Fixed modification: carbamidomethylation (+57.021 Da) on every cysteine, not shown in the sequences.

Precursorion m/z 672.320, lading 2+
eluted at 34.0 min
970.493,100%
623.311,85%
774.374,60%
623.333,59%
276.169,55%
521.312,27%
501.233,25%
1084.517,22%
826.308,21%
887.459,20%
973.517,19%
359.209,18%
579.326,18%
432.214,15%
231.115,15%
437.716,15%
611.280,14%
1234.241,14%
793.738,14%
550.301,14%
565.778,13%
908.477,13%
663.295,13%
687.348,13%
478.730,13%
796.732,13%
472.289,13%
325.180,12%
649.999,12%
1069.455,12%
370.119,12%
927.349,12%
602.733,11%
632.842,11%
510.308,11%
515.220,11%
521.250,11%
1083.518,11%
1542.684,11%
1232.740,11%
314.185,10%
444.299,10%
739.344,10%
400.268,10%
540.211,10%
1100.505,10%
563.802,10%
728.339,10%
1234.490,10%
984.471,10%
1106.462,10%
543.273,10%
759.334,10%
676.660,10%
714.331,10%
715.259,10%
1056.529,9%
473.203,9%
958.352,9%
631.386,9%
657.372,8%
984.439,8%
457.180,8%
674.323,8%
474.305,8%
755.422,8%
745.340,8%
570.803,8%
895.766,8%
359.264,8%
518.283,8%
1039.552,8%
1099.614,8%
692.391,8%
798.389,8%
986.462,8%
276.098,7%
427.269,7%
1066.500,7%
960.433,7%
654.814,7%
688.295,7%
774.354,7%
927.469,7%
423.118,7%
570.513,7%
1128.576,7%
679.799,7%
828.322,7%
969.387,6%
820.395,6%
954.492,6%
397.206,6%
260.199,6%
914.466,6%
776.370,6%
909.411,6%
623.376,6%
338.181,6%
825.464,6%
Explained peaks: y2+ = 338.18; y6+ = 774.37; y7+ = 887.46; b2+ = 276.17; b3+ = 457.18; y8-H3PO4+ = 970.49; b3-H3PO4+ = 359.21; b4-H3PO4+ = 472.29; b8-H3PO4+ = 908.48; precursor-H3PO4++ = 623.33
Possible identities:
1. FKT(+79.97)ITTAYYR - 90%
Mods: phosphorylation on T3
Share of listed intensity explained: 26%
Cleavages seen: 4 of 9
Residues the ladder does not order: F1-K2, T5-Y8, Y9-R10
Probably co-isolated: ADDGRPFPQVIK (2+, m/z 671.86): y3+ = 359.26; b5+ = 515.22; b7+ = 759.33; b10+ = 1083.52

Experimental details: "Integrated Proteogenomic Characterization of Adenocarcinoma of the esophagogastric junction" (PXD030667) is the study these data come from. Organism of origin: Homo sapiens. The protease here was trypsin. Data were collected on autoflex.